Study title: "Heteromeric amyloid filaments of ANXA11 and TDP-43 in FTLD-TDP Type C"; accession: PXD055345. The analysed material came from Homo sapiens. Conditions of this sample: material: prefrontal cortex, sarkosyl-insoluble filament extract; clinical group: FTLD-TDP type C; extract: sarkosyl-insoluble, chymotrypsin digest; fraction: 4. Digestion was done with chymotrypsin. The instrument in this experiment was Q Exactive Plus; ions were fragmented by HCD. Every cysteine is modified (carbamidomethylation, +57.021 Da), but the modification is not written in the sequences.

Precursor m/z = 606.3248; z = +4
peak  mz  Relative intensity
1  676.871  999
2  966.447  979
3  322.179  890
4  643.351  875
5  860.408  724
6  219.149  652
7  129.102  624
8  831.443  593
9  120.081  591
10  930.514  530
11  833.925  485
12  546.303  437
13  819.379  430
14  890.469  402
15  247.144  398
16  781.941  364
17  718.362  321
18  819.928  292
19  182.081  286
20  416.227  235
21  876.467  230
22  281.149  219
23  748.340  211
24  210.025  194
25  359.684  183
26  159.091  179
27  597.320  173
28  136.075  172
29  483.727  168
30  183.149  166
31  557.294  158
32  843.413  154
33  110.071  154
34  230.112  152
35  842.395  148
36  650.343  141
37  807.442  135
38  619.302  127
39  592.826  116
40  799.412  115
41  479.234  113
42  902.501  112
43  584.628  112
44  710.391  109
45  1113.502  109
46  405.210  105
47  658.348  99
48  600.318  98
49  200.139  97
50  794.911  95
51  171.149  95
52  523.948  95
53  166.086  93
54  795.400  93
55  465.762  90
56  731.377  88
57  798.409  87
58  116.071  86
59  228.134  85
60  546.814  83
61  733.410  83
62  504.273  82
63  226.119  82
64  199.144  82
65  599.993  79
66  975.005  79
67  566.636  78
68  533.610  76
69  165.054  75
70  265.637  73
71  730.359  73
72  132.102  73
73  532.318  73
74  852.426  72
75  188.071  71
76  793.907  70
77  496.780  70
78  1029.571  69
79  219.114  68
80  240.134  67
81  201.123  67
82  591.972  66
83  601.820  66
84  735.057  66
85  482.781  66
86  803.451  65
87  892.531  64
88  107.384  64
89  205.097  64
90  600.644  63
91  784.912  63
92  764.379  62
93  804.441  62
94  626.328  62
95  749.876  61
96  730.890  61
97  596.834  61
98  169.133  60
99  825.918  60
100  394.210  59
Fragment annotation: 132.102 -> y1 +L | 546.303 -> y5 | 643.351 -> y6 +P | 322.179 -> y6^2+ | 592.826 -> y12^2+ | 676.871 -> y14^2+ +PA | 733.410 -> y15^2+ +L | 781.941 -> y16^2+ +P | 718.362 -> y22^3+ | 658.348 -> b6 | 860.408 -> b8 +SD | 479.234 -> b9^2+ +P | 798.409 -> b16^2+ | 833.925 -> b17^2+ +A | 890.469 -> b18^2+ +L | 626.328 -> b19^3+ +P | 228.134 -> y2-18 | 842.395 -> b8-18 | 601.820 -> precursor-18^4+
Leading candidate: RLEASTSDPLPARGGSALPGSRNL
How sure: 99%
Molecular formula: C101H172N34O35 | Intensity explained: 34% | Bonds covered: 11 of 23 | Protein's organism: Homo sapiens | Stretches of unproven order: R1-L2, E3-T6, S7-D8, P11-A12, R13-S16, G20-N23